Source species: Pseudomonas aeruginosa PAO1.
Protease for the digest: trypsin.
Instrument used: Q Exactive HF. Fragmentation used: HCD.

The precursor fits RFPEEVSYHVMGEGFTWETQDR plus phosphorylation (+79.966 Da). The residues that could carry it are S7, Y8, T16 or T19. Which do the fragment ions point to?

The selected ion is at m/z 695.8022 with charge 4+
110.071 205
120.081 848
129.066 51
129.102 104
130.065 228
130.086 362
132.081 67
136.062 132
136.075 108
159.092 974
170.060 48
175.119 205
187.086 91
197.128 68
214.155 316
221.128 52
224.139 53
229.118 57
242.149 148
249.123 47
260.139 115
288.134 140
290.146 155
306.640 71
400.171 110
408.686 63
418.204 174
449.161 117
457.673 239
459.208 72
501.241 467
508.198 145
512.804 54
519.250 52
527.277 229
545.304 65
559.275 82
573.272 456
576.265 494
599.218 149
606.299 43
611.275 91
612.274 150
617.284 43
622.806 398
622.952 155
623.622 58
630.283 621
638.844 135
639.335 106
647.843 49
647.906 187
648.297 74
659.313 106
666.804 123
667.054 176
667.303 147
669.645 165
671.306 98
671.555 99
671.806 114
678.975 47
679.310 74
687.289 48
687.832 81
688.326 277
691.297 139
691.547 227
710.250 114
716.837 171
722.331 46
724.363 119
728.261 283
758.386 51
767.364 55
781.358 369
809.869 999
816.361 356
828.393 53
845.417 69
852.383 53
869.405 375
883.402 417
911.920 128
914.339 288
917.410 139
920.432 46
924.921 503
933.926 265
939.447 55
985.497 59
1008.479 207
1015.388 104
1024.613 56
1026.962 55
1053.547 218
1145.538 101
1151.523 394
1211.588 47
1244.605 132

T19 carries the modification: RFPEEVSYHVMGEGFTWET[+79.9663]QDR. What is seen for y5 at 728.261, y6 at 914.339 and b16^2 at 933.926 fits T19 and does not fit T16. There is a fit between b9^2 at 573.272, b14^2 at 809.869 and b15^2 at 883.402 and T19, and none between b9^2 at 573.272, b14^2 at 809.869 and b15^2 at 883.402 and Y8. b9^2 at 573.272, b14^2 at 809.869 and b15^2 at 883.402 will fit T19 but will not fit S7.

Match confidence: 99%
Labelled peaks:
mz,ion
175.119,y1
290.146,y2
418.204,y3
599.218,y4
728.261,y5
914.339,y6
457.673,y6^2
1015.388,y7
508.198,y7^2
659.313,b5
758.386,b6
845.417,b7
1008.479,b8
1145.538,b9
573.272,b9^2
1244.605,b10
622.806,b10^2
688.326,b11^2
716.837,b12^2
781.358,b13^2
809.869,b14^2
883.402,b15^2
933.926,b16^2
622.952,b16^3
1026.962,b17^2
501.241,y4-H3PO4
630.283,y5-H3PO4
710.250,y5-H2O
816.361,y6-H3PO4
408.686,y6-H3PO4^2
449.161,y6-NH3^2
917.410,y7-H3PO4
459.208,y7-H3PO4^2
828.393,b7-NH3
924.921,b16-H2O^2
671.306,precursor-H3PO4^4
691.297,precursor-H2O^4
691.547,precursor-NH3^4
221.128,internal FT-CO
229.118,internal EV
249.123,internal FT
260.139,internal TW-CO
288.134,internal TW
110.071,imm. H
120.081,imm. F
136.075,imm. Y
159.092,imm. W
671.555,precursor-H3PO4^4 13C
671.806,precursor-H3PO4^4 13C2